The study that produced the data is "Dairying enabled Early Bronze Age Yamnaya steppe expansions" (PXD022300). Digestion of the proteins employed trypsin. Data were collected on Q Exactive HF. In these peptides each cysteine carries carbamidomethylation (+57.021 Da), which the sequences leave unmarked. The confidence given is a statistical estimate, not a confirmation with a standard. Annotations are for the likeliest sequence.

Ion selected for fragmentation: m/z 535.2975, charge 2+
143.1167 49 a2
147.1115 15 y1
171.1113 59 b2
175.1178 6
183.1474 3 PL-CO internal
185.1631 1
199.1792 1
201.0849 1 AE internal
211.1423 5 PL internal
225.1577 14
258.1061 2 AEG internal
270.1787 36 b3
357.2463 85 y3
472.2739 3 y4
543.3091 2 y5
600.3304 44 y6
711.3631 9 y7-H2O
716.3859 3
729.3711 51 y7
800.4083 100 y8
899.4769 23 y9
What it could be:
1) GLVAEGADPLK, probability 0.99
PTMs: none | Precursor error: -1.0 ppm | Order not fixed by the main ion series: G1-L2, P9-L10